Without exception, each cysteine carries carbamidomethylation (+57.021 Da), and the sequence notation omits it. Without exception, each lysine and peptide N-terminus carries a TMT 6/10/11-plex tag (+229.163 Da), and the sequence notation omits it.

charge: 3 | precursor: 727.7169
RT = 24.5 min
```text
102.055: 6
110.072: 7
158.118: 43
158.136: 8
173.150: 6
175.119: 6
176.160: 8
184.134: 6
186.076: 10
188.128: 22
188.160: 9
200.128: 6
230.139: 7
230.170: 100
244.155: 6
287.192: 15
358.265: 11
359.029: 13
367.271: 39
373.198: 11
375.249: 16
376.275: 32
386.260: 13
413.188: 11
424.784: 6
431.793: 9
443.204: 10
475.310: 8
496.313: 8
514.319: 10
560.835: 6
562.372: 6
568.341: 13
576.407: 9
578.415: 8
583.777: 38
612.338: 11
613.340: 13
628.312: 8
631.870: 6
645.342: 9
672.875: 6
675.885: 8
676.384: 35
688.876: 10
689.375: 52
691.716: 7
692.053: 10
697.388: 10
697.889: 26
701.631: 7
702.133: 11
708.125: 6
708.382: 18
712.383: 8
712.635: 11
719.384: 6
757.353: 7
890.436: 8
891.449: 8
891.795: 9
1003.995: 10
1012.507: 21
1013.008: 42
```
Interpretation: GVQCEEEEEEKK (99%)
Molecular formula: C83[13C]12H156N19[15N]3O33S | Precursor error: +2.3 ppm | Intensity explained: 27% | Bonds covered: 8 of 11 | Protein match: Gephyrin (Gphn, Q8BUV3) | Species: Mus musculus | Order not fixed by the main ion series: C4-E7
Annotated peaks:
mz,ion
376.275,y1
367.271,y2++
431.793,y3++
496.313,y4++
560.835,y5++
287.192,b1
386.260,b2
514.319,b3
358.265,a2
102.055,imm E
230.170,intact tag

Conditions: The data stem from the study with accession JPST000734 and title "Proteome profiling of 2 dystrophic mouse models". Species: Mus musculus. Sample conditions: strain: C57BL/6 background; material: tibialis anterior muscle; health: mixed: healthy and Duchenne muscular dystrophy models; time: 16 weeks of age; multiplexed genotypes: wild type, mdx, mdx52 (3 mice each); fraction: IEF fraction 39. Proteins were cut into peptides with trypsin. Fragment spectra were generated by HCD and measured on Q Exactive.